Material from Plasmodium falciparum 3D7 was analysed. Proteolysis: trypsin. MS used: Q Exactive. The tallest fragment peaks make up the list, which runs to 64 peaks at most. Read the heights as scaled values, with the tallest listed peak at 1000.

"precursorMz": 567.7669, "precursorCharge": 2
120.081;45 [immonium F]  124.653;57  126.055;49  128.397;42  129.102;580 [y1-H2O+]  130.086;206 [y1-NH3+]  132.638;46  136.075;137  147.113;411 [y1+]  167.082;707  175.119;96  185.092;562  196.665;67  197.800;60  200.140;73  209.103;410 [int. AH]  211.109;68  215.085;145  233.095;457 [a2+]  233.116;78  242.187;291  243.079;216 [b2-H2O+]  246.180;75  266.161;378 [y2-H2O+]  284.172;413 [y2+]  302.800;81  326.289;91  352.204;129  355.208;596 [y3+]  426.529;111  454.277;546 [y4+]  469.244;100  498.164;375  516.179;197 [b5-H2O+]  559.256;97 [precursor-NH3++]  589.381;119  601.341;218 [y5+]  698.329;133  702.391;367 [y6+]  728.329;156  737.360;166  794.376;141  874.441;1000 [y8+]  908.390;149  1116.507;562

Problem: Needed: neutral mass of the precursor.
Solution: Taking the proton mass 1.00728 off the m/z and then multiplying by 2 gives 1133.519 Da.

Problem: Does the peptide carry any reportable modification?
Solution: Negative.

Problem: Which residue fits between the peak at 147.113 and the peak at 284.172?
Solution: For a gap of 137.059, the match is histidine (H), with residue mass 137.059.

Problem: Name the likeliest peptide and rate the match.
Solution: EMGDTFVAHK
Probability correct: 99%

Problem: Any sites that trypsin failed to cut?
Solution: The peptide contains none.

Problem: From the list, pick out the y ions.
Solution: y1, y2, y3, y4, y5, y6 and y8.

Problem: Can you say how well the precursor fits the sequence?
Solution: Expected m/z 567.7660; deviation +1.5 ppm.